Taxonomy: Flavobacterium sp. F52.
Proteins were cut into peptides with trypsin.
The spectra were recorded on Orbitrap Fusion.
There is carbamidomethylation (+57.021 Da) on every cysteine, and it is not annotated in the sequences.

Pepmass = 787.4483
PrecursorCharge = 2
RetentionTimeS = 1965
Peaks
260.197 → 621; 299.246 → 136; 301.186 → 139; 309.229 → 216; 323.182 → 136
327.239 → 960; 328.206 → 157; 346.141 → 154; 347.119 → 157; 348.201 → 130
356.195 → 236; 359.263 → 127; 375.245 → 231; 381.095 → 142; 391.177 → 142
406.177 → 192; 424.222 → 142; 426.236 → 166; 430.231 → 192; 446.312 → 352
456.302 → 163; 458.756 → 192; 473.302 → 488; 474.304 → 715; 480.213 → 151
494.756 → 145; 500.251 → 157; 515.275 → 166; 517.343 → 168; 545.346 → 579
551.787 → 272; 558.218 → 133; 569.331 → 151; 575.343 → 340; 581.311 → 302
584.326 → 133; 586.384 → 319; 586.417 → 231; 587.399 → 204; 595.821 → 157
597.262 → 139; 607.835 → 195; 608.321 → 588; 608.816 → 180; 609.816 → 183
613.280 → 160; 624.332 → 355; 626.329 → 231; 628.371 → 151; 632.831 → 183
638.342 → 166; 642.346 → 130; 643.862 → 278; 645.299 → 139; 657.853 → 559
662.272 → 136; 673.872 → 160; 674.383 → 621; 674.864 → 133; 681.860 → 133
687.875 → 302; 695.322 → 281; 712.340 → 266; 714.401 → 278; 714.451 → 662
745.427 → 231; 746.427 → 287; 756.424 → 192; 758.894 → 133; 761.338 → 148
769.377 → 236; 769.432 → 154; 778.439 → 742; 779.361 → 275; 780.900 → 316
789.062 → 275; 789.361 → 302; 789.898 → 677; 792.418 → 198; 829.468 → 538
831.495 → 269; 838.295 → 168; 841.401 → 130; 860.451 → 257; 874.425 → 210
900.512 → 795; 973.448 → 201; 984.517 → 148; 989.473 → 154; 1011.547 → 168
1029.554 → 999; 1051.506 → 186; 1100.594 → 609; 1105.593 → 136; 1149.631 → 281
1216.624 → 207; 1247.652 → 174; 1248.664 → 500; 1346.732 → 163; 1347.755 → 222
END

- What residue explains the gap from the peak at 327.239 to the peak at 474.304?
  That is a gap of 147.065, so it matches phenylalanine (F) (residue mass 147.068).

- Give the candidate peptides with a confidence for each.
  1) KVVFAEADQLNVLK (0.99)

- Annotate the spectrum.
  y9 1029.554
b3 327.239
y8 900.512
p-H2O(2+) 778.439
b4 474.304
y6 714.451
y2 260.197
b6 674.383
y10 1100.594
b11(2+) 608.321
b5 545.346
b12(2+) 657.853
y7 829.468
y4 473.302
y11(2+) 624.332
a4 446.312
y5 586.384
b13(2+) 714.401
b8 860.451
b7 745.427
b3-H2O 309.229
y11 1247.652
y9-H2O 1011.547
y9(2+) 515.275
b4-H2O 456.302
y12 1346.732
y12(2+) 673.872
b9(2+) 494.756
a3 299.246
y3 359.263